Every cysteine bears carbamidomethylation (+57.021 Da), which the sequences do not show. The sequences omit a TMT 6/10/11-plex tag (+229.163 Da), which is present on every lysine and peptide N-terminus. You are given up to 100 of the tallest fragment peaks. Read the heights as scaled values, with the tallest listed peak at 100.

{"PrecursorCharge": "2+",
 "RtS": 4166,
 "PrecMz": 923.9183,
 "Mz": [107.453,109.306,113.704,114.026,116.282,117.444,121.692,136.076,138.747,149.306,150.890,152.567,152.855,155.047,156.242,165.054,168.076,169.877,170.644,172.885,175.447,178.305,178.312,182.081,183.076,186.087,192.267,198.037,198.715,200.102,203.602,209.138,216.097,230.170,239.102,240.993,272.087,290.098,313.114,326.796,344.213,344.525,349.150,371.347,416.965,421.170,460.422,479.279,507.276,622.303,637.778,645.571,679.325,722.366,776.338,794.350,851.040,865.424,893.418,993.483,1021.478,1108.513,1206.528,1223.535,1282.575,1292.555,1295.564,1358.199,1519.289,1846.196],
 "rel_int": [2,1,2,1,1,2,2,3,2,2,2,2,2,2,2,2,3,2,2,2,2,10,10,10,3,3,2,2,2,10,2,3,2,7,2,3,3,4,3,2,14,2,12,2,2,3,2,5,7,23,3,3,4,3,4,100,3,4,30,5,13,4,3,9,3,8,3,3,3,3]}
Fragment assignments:
794.350,b5
893.418,b6
622.303,b3
344.213,b1
1021.478,b7
349.150,y3-H2O
182.081,y1
200.102,internal AQ
1223.535,b9
1292.555,b10-H2O
230.170,whole tag
507.276,b2
993.483,a7
479.279,a2
290.098,internal SDS
865.424,a6
1108.513,b8
776.338,b5-H2O
679.325,b4
272.087,internal SDS-H2O
136.076,Y immonium
421.170,y4-NH3
186.087,internal QG
216.097,internal QS
239.102,y2
Candidates, best first:
1) NYDGDVQSDSVAQGY (firm, 99%)
Chemical formula: C75[13C]4H116N19[15N]O31 | Monoisotopic mass: 1845.8220 Da | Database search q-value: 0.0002 | Peptide ends: one end was not made by the enzyme | Residues whose order the peaks leave open: S10-Q13

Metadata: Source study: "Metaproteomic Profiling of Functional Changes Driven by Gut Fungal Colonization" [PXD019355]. Organism(s): Mus musculus. Sample conditions: material: jejunal tissue. The digestion used trypsin. Measured on Orbitrap Fusion Lumos (HCD).